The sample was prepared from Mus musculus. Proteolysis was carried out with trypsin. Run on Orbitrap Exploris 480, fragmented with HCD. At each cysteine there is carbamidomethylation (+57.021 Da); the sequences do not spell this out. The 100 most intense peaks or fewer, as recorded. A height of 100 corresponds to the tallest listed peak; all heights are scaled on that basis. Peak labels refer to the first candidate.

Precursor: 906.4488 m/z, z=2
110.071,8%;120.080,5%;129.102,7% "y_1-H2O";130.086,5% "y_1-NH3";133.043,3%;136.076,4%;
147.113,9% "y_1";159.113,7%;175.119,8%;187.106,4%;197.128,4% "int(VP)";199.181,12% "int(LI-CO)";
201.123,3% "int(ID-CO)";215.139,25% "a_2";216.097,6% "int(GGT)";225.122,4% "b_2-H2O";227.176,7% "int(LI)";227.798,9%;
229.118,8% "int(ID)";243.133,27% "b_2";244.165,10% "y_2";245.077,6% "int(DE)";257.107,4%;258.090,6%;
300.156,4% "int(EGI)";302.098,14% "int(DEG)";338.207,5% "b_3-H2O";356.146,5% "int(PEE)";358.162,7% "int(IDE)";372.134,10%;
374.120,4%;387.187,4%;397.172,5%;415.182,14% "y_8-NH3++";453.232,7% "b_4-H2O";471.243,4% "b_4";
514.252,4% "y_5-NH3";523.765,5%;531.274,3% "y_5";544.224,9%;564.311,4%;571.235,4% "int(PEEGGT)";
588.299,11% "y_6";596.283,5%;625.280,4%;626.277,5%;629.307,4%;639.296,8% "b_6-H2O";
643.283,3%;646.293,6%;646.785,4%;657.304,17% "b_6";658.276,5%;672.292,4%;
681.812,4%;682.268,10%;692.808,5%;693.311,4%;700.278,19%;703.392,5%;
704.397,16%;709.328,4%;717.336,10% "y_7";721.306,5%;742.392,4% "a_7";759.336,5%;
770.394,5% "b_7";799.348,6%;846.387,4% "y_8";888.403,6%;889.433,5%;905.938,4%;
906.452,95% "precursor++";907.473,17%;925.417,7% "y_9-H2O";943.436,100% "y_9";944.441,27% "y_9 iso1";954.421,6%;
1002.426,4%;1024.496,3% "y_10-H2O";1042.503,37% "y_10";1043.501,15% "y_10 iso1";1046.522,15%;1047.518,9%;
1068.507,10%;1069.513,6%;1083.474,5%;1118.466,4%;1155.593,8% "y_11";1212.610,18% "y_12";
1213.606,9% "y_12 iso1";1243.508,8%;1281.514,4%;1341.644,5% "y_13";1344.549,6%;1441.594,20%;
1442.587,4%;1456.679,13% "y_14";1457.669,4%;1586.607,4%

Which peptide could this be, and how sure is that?
* ELIDEGIVPEEGGTEPK (0.99)
Looks chimeric with: CPNPTCENMNFSWR (2+), giving 175.119 y_1; 258.090 b_2; 372.134 b_3; 954.421 y_7; 1344.549 y_10; 1441.594 y_11